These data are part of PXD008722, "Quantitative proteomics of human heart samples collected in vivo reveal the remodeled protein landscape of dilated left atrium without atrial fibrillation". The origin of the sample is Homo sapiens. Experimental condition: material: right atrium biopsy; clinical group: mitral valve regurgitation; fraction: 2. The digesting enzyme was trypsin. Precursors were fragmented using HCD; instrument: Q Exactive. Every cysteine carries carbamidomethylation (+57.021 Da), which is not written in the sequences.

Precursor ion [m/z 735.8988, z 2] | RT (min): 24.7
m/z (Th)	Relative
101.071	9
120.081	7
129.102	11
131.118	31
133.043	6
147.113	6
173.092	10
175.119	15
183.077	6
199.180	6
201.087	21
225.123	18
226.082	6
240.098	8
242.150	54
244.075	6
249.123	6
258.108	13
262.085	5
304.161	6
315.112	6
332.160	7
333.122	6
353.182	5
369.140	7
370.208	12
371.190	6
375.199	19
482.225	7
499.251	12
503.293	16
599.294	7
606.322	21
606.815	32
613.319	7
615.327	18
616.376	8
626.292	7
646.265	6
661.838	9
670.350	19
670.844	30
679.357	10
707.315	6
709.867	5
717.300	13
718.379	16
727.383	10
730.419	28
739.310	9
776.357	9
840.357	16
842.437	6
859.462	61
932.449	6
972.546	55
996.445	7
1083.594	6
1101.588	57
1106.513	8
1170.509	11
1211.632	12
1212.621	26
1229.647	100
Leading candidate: LQQEIENLKAER
Confidence in the match: 99%
Modifications: none | Elemental formula: C62H107N19O22 | Intensity explained: 74% | Cleavages seen: 11 of 11 | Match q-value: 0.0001 | From protein: Coiled-coil domain-containing protein 93 (CCDC93, Q567U6) | Location: 414-425 | Species: Homo sapiens
Fragment assignments: 1229.647: y_10, 859.462: y_7, 1101.588: y_9, 972.546: y_8, 242.150: b_2, 606.815: y_10-NH3^2+, 670.844: y_11-NH3^2+, 730.419: y_6, 1212.621: y_10-NH3, 201.087: internal AE, 606.322: y_10-H2O^2+, 670.350: y_11-H2O^2+, 375.199: y_3, 615.327: y_10^2+, 225.123: b_2-NH3, 503.293: y_4, 175.119: y_1, 258.108: internal QE, 499.251: b_4, 1211.632: y_10-H2O, 370.208: b_3, 679.357: y_11^2+, 173.092: internal AE-CO, 727.383: parent-NH3^2+, 101.071: imm. Q, 616.376: y_5, 240.098: internal QE-H2O, 482.225: b_4-NH3, 183.077: internal AE-H2O, 371.190: internal QEI, 842.437: y_7-NH3, 304.161: y_2, 353.182: b_3-NH3